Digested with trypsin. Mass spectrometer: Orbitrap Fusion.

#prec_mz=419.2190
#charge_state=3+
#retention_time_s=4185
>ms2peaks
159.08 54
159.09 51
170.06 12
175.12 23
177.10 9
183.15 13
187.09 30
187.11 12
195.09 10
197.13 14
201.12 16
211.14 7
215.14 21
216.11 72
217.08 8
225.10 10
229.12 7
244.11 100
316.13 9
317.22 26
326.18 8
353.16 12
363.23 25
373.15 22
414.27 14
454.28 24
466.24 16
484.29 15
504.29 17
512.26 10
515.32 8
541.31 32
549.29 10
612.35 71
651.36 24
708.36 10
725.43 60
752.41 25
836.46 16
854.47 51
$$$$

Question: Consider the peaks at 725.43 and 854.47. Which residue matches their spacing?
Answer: The distance between the peaks is 129.04, which fits the residue mass of glutamate (E), 129.04.

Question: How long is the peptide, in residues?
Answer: Residues: 12.

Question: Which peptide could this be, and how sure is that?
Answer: SAGWEIASHGLK (almost certain)

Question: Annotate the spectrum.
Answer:
ion	m/z
y3	317.22
y4	454.28
y5	541.31
y6	612.35
y7	725.43
y8	854.47
y10++	549.29
b2	159.08
y8-H2O	836.46
y9-NH3++	512.26
internal HG	195.09
internal GW-CO	216.11
internal SH	225.10
internal GW	244.11
internal WE	316.13
internal ASHG	353.16
internal GWE	373.15
immonium W	159.09

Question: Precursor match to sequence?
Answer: The calculated m/z comes out at 419.2192, for an error of -0.4 ppm.